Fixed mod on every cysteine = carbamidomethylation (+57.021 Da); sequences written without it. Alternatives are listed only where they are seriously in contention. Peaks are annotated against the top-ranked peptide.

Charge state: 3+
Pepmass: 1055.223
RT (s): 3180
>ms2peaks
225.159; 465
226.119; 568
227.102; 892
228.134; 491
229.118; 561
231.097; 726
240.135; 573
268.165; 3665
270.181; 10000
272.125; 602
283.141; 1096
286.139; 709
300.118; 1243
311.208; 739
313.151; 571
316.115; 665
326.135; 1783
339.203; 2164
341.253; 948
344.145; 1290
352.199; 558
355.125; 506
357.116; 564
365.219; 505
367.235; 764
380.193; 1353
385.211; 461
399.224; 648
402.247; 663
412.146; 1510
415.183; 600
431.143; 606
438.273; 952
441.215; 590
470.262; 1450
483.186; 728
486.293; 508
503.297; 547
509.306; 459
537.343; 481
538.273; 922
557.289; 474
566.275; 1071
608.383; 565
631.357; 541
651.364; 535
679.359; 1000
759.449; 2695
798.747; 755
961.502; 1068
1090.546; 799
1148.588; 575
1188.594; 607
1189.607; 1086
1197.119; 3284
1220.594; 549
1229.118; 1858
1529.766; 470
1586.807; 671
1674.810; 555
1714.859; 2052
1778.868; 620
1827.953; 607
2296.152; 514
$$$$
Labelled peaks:
ion	m/z
y4	402.247
y5	503.297
y6	631.357
y7	759.449
y9	961.502
y10	1090.546
y11	1189.607
y18	1778.868
y24^2+	1229.118
b3	270.181
y16-CH4SO	1586.807
y19-CH4SO	1827.953
y24-CH4SO^2+	1197.119
y24-NH3^2+	1220.594
int GAV	228.134
int AAP	240.135
int AVP	268.165
int PGQ	283.141
int PVAA	339.203
int VAVP	367.235
int PPGQ	380.193
int PPGQW	566.275
int PPGQWI	679.359
Ranked matches:
  VVAVPVAAPPGQWIGAGGSM(ox)IVESDKQTGAVR - 90%
Mods: oxidation on M20; Explained intensity: 55%; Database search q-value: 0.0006; Measured neutral mass: 3162.647 Da

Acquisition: Enzyme used for proteolysis: trypsin. Fragmentation: HCD.